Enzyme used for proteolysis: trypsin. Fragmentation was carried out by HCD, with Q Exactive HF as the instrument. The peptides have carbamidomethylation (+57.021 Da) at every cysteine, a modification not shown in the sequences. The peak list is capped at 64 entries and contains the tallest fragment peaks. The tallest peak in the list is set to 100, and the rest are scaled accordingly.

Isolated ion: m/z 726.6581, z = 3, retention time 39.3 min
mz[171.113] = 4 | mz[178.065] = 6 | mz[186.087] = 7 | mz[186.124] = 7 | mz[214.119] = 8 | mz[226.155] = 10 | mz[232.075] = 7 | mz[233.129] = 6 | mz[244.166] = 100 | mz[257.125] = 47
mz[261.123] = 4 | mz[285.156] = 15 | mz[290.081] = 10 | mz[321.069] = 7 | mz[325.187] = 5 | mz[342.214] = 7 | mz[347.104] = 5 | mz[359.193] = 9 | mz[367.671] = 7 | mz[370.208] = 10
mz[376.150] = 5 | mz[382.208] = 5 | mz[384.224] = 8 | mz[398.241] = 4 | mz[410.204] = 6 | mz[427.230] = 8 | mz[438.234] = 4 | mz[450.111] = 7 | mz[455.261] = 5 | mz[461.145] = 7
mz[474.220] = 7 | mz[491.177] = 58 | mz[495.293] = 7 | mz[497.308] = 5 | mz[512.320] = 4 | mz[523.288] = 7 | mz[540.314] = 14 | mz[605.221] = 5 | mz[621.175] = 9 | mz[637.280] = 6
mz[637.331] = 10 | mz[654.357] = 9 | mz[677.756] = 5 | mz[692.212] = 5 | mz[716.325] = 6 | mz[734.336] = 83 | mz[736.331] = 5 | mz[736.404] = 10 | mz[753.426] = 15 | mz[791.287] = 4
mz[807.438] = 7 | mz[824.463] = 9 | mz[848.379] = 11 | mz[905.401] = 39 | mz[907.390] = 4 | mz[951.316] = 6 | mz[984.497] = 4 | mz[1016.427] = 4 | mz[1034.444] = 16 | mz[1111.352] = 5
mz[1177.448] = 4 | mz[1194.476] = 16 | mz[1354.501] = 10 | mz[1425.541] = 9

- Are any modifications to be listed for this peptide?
  Nope.

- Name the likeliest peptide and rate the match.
    AGQLGLNVACCEGNPYDDPK (very high)

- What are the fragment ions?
  171.113 = internal-LG | 186.087 = internal-GQ | 186.124 = internal-NV-CO | 214.119 = internal-NV | 226.155 = y2-H2O | 232.075 = internal-AC | 233.129 = internal-PY-CO | 244.166 = y2 | 257.125 = b3 | 261.123 = internal-PY | 285.156 = internal-GLN | 290.081 = internal-CE | 321.069 = internal-CC | 342.214 = a4 | 347.104 = internal-CEG | 359.193 = y3 | 367.671 = y6(2+) | 370.208 = b4 | 376.150 = internal-PYD | 384.224 = internal-GLNV | 398.241 = internal-LGLN | 410.204 = b5-NH3 | 427.230 = b5 | 450.111 = internal-CCE | 461.145 = internal-CEGN | 474.220 = y4 | 491.177 = internal-VACC | 512.320 = a6 | 523.288 = b6-NH3 | 540.314 = b6 | 637.280 = y5 | 637.331 = b7-NH3 | 654.357 = b7 | 677.756 = y11(2+) | 716.325 = y6-H2O | 734.336 = y6 | 736.404 = b8-NH3 | 753.426 = b8 | 807.438 = b9-NH3 | 824.463 = b9 | 848.379 = y7 | 905.401 = y8 | 984.497 = b10 | 1016.427 = y9-H2O | 1034.444 = y9 | 1177.448 = y10-NH3 | 1194.476 = y10 | 1354.501 = y11 | 1425.541 = y12

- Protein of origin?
  Dihydrolipoyl dehydrogenase (odhL, P52992), residues 23 to 42.

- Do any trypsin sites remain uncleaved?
  No site was missed.

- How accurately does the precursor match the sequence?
  The mass error is +0.3 ppm, as the calculated m/z is 726.6579.